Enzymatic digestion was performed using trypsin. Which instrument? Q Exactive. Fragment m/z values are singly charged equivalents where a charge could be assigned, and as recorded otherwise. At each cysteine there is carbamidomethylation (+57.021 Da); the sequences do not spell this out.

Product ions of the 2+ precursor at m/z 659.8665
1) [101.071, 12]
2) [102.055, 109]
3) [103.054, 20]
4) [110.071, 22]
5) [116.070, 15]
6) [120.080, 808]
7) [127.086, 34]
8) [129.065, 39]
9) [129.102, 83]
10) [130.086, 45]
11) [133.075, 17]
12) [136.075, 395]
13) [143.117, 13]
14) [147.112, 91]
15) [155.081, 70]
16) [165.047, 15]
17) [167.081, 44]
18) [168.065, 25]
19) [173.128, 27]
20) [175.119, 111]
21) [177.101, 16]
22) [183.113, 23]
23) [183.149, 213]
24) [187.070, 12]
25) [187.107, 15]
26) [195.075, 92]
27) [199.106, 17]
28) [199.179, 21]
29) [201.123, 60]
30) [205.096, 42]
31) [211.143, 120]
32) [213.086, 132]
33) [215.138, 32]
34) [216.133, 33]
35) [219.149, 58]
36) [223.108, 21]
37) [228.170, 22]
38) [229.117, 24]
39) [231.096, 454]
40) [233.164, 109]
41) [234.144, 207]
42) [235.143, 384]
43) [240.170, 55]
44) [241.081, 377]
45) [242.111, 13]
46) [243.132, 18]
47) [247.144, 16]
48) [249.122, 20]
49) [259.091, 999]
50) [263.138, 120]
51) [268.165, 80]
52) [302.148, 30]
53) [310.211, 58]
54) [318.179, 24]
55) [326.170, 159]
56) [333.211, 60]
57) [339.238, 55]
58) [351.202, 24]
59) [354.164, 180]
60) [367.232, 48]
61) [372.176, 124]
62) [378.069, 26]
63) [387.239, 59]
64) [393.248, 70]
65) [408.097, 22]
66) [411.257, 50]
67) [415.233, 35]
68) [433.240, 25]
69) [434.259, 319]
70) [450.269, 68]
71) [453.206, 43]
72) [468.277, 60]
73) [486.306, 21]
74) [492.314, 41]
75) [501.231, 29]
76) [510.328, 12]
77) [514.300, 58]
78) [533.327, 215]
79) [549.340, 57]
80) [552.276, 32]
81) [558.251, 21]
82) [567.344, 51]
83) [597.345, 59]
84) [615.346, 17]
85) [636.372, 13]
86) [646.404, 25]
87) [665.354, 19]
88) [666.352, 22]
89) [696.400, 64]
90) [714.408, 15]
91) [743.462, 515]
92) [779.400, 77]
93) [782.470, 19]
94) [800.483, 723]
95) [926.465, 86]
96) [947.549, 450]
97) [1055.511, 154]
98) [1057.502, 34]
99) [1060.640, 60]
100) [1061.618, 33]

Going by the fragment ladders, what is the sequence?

The precursor ion (m/z 659.8665, charge 2+) has a neutral mass of 1317.718 Da.

y ions, from the C-terminus, starting at water plus a proton (19.018):
y1 147.112: +128.094 = K
y2 234.144: +87.032 = S
y3 333.211: +99.067 = V
y4 434.259: +101.048 = T
y5 533.327: +99.068 = V
y6 646.404: +113.077 = L/I
y7 743.462: +97.058 = P
y8 800.483: +57.021 = G
y9 947.549: +147.066 = F
y10 1060.640: +113.091 = L/I
Intact peptide (MH+) less the final y ion: 258.09 = a mass that would fit E + E

The b series goes from the N-terminus, and its starting value is a proton (1.007):
b2 259.091: +258.084 = a mass that would fit E + E
b3 372.176: +113.085 = L/I

What the steps support is [258.084 Da]LFGPLVTVSK; they leave the rest open. L = Leu or Ile.

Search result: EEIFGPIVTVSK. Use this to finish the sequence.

- EE: calculated 258.085, observed 258.084
Total: 1317.718 Da calculated, 1317.718 Da from the precursor.

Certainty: 99%
Peak assignments:
m/z 147.112: y1
m/z 234.144: y2
m/z 333.211: y3
m/z 434.259: y4
m/z 533.327: y5
m/z 646.404: y6
m/z 743.462: y7
m/z 800.483: y8
m/z 947.549: y9
m/z 1060.640: y10
m/z 259.091: b2
m/z 372.176: b3
m/z 129.102: y1-18
m/z 130.086: y1-17
m/z 216.133: y2-18
m/z 782.470: y8-18
m/z 241.081: b2-18
m/z 354.164: b3-18
m/z 501.231: b4-18
m/z 558.251: b5-18
m/z 102.055: a1
m/z 231.096: a2
m/z 127.086: int(GP-28)
m/z 155.081: int(GP)
m/z 173.128: int(VT-28)
m/z 177.101: int(FG-28)
m/z 183.113: int(VT-18)
m/z 183.149: int(PI-28)
m/z 187.107: int(VS)
m/z 201.123: int(VT)
m/z 205.096: int(FG)
m/z 211.143: int(PI)
m/z 215.138: int(EI-28)
m/z 243.132: int(EI)
m/z 268.165: int(GPI)
m/z 302.148: int(FGP)
m/z 310.211: int(PIV)
m/z 318.179: int(IFG)
m/z 367.232: int(GPIV)
m/z 411.257: int(PIVT)
m/z 415.233: int(IFGP)
m/z 510.328: int(PIVTV)
m/z 120.080: F immonium